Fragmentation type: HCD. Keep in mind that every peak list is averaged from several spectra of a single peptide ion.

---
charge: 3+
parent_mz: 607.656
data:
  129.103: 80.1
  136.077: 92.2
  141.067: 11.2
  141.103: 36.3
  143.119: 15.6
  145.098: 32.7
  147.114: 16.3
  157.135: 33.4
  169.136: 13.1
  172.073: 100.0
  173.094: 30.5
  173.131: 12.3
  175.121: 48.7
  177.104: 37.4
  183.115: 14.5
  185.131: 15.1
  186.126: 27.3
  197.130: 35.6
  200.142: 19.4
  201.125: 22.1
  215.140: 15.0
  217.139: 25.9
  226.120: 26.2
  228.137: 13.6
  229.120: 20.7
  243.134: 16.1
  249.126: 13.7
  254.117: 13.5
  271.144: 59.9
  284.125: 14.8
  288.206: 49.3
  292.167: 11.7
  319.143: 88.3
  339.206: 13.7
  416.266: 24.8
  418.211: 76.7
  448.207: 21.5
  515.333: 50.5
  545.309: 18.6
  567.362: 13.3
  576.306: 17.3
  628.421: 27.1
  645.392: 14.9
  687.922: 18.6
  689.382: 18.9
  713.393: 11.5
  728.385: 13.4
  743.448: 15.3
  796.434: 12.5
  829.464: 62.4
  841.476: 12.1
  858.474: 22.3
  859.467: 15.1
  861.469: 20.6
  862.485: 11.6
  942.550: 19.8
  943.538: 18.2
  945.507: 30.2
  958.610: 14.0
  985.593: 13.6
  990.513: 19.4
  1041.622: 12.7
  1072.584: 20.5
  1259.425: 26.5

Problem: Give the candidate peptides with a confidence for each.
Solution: (cam)-FNVPVVYSDDIVLQR
Conf.: firm

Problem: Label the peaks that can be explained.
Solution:
| m/z | ion |
|---|---|
| 136.077 | Imm-Y |
| 175.121 | y1 |
| 177.104 | a1 |
| 319.143 | b2 |
| 416.266 | y3 |
| 418.211 | b3 |
| 515.333 | y4 |
| 628.421 | y5 |
| 743.448 | y6 |
| 858.474 | y7 |
| 859.467 | y7 13C |
| 945.507 | y8 |

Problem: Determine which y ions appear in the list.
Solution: y1, y3, y4, y5, y6, y7 and y8.

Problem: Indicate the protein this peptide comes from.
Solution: HTH-type transcriptional regulator HexR (hexR, P46118), residues 153 to 167.

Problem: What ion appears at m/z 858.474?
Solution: m/z 858.474 is due to y7, that is, the last 7 residues (DDIVLQR), charge 1+.

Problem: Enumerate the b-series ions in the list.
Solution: b2 and b3.